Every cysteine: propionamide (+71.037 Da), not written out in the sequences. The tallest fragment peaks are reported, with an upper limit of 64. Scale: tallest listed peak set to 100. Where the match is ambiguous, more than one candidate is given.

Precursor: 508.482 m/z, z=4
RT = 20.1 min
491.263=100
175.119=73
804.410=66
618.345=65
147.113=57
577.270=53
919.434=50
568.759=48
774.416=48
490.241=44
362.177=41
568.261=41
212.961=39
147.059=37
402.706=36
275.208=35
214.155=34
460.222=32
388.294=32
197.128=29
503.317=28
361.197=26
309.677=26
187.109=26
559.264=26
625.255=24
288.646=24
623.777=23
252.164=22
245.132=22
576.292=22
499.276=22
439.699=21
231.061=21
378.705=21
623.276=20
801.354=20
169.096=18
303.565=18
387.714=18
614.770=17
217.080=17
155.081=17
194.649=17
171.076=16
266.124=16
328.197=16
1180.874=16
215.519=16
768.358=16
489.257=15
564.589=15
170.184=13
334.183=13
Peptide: QLHQSCQTDDGEDDLKK (confidence 0.99)
Modifications: only the fixed ones
Elemental formula: C81H131N25O34S
Calculated mass: 2029.9011 Da
Protein match: COP9 signalosome complex subunit 2 (COPS2, G3X736)
Protein positions: 181-197
Protein's organism: Bos taurus
Neutral mass: 2029.899 Da
Peak labels:
y1 147.113
y2 275.208
y3 388.294
y3^2+ 194.649
y4 503.317
y4^2+ 252.164
y5 618.345
y5^2+ 309.677
y7 804.410
y7^2+ 402.706
y8 919.434
y8^2+ 460.222
y10^2+ 568.261
y11-H2O^2+ 623.276
y11-NH3^2+ 623.777
b3-H2O 361.197
b3-NH3 362.177
b4-H2O 489.257
b4-NH3 490.241
b4-H2O^2+ 245.132
b5-H2O 576.292
b5-NH3 577.270
b5-H2O^2+ 288.646
b7-H2O^2+ 439.699
a2 214.155
internal TD 217.080
internal DD 231.061
internal HQ 266.124
y10^2+ M+1 568.759

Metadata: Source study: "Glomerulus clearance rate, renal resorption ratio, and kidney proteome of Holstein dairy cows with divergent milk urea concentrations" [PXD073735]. Sample from Bos taurus. Experimental condition: strain: German Holstein; material: kidney cortex and medulla; medium: total mixed ration, 15% crude protein. The digestion used trypsin. Spectra from Q Exactive HF.